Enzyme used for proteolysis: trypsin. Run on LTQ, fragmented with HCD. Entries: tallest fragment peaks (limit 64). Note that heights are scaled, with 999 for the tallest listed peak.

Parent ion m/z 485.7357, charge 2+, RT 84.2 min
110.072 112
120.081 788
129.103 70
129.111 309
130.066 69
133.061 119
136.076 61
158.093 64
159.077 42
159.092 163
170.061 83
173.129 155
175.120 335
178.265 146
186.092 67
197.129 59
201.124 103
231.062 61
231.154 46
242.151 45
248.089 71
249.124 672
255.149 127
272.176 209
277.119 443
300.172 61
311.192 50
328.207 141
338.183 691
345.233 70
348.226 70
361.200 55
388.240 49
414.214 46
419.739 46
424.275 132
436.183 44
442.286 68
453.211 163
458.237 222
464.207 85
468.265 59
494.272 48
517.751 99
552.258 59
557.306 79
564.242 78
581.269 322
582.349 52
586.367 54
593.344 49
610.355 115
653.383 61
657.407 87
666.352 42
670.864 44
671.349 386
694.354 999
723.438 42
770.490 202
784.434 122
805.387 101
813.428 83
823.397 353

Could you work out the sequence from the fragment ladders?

With a charge of 2+, the precursor at m/z 485.7357 amounts to 969.457 Da as a neutral molecule.

y ladder from the C-terminus, baseline water + proton = 19.018:
y1 175.120: +156.102 = R
y2 338.183: +163.063 = Y
y3 453.211: +115.028 = D
y4 581.269: +128.058 = Q
y5 694.354: +113.085 = L/I
y6 823.397: +129.043 = E
How far from the last y ion to MH+? 147.07 = F

The spectrum matches FELQDYR, whose calculated mass is 969.456 Da. Telling L from I takes more than these masses.

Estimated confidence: near certain, 99%
Peaks accounted for:
imm(F) 120.08
imm(Y) 136.08
y1-NH3 158.09
y1 175.12
LQ internal 242.15
a2 249.12
b2 277.12
y2 338.18
y3-NH3 436.18
y3 453.21
y4-NH3 564.24
y4 581.27
y5 694.35
y6-H2O 805.39
y6 823.40